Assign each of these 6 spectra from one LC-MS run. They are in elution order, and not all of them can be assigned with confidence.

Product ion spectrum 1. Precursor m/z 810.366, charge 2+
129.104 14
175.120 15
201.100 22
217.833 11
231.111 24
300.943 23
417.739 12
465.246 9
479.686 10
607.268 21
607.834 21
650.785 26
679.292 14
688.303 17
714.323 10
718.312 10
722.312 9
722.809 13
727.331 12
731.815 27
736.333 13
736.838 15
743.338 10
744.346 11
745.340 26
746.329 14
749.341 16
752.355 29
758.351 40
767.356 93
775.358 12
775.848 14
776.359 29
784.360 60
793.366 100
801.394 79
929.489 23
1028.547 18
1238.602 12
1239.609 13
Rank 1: no reliable match

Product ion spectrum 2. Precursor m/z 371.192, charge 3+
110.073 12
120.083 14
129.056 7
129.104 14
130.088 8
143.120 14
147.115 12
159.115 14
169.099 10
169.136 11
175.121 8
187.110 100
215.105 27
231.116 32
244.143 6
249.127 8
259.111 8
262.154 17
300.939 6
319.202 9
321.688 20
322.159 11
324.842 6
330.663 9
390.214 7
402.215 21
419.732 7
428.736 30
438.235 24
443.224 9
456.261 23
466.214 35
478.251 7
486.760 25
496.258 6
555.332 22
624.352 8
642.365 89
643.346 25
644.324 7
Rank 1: no reliable match

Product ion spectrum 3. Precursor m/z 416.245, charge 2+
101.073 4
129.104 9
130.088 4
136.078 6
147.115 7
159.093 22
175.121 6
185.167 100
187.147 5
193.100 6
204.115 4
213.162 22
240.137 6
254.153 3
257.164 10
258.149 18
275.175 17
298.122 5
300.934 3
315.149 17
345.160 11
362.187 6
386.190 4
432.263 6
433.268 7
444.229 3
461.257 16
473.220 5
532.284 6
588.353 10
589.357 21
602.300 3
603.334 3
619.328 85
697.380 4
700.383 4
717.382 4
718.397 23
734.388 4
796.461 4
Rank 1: IVSAWQK - fairly confident, 95%
Annotated peaks:
185.167	a2+
619.328	y5+
718.397	y6+
159.093	imm W
213.162	b2+
258.149	y2-NH3+
275.175	y2+
315.149	internal WQ
461.257	y3+
345.160	internal SAW
257.164	y2-H2O+
129.104	y1-H2O+
147.115	y1+
473.220	internal SAWQ
386.190	internal AWQ
130.088	y1-NH3+
700.383	y6-H2O+
101.073	imm Q
444.229	y3-NH3+
602.300	y5-NH3+

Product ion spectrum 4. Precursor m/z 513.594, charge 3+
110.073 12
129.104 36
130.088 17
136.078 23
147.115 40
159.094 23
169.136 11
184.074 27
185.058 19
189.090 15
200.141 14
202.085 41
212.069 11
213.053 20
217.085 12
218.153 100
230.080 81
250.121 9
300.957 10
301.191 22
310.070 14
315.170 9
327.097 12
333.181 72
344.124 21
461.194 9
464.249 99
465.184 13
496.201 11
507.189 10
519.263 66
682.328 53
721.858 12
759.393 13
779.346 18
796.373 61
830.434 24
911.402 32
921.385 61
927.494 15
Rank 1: none found

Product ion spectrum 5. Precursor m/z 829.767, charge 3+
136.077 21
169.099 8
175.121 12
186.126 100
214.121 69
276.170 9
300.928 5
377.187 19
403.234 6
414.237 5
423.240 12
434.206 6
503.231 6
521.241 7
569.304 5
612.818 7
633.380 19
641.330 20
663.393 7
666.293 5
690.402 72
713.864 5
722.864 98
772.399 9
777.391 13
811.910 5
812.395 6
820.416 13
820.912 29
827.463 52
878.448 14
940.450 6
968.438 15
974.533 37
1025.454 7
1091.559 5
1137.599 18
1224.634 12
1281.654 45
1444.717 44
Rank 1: no peptide assigned

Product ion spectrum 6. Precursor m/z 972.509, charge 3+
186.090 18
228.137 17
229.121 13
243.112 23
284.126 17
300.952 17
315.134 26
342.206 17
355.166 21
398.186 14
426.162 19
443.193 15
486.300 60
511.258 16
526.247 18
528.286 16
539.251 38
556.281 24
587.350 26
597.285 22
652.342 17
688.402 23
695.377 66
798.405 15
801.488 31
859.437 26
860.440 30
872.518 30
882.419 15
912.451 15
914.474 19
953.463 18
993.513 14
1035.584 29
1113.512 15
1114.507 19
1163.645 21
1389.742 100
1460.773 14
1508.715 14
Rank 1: unidentified

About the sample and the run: Sample conditions: material: bacterial cells; medium: meat simulation medium; time: exponential growth phase. Peptides were generated by digestion with trypsin. Acquisition details: instrument Q Exactive HF-X, fragmentation HCD.